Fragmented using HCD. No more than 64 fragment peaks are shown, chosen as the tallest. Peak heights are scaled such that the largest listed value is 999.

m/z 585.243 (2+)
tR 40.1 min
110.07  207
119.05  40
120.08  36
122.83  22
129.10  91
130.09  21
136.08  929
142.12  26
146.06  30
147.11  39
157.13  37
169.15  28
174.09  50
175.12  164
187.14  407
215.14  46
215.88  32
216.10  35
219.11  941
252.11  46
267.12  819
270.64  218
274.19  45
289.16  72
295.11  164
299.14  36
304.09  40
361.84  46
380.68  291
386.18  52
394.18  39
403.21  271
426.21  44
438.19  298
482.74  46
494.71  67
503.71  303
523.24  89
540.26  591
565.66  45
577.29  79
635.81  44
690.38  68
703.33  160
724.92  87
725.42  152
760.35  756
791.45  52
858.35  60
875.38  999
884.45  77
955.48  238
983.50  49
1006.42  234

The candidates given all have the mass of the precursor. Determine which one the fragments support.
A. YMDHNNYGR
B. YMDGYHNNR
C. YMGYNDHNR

The answer is B. Per candidate, the matched b and y ions number 8 for A, 13 for B and 7 for C.

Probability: 0.99
Assigned peaks: imm. H (110.07); imm. Y (136.08); y1+ (175.12); int. HN (252.11); a2+ (267.12); y4++ (270.64); y2+ (289.16); b2+ (295.11); int. MDG (304.09); y6++ (380.68); y3-NH3+ (386.18); y3+ (403.21); y7++ (438.19); y8-H2O++ (494.71); y8++ (503.71); y4-NH3+ (523.24); y4+ (540.26); y5+ (703.33); y6+ (760.35); y7-NH3+ (858.35); y7+ (875.38); y8+ (1006.42)